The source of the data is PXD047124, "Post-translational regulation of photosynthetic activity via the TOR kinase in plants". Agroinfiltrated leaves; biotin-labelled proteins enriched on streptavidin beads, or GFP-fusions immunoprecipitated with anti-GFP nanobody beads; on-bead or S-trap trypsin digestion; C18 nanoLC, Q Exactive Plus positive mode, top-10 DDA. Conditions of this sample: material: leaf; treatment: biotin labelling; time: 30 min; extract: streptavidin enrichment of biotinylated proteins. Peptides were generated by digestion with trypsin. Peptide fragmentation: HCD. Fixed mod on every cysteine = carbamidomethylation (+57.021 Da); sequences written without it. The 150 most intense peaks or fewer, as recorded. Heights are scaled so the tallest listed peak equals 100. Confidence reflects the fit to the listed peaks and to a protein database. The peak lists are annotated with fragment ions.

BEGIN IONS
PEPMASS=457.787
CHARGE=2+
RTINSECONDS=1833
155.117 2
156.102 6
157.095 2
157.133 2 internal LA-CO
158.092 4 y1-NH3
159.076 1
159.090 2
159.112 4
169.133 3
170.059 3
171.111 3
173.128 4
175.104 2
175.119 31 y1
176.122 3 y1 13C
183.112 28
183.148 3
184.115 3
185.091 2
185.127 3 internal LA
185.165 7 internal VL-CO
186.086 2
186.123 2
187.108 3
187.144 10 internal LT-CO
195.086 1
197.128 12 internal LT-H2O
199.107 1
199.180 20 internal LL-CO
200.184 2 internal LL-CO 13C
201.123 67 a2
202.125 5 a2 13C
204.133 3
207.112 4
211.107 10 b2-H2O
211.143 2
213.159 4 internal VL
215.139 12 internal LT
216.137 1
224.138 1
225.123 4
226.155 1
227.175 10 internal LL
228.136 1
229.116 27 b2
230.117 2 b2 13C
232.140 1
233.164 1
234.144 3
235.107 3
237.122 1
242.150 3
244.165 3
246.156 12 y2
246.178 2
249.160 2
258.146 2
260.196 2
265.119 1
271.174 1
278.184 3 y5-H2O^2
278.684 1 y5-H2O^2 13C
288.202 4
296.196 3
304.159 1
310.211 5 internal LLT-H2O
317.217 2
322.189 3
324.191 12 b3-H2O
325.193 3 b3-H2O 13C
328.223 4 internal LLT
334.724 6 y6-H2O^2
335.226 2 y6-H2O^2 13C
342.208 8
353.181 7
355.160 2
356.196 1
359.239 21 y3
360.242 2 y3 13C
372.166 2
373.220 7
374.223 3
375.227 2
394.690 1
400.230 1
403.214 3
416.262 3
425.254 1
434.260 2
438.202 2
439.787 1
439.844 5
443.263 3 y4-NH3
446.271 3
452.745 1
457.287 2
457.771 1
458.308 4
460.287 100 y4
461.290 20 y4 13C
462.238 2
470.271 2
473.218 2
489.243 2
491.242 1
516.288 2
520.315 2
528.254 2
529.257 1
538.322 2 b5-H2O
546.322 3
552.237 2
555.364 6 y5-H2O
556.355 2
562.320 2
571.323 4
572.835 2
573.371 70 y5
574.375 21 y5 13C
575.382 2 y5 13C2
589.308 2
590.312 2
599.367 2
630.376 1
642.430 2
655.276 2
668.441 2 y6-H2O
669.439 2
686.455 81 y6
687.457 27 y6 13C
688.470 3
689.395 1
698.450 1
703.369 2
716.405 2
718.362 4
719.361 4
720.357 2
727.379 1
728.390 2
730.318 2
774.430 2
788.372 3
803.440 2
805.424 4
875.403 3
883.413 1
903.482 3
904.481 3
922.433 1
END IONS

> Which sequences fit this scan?
EVLLTLAR [99%]

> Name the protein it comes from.
Sulfate transporter 4.1, chloroplastic-like (LOC104227828, A0A1U7WMG2, Nicotiana sylvestris), residues 616 to 623; the same sequence is also encoded elsewhere (other genes: 1).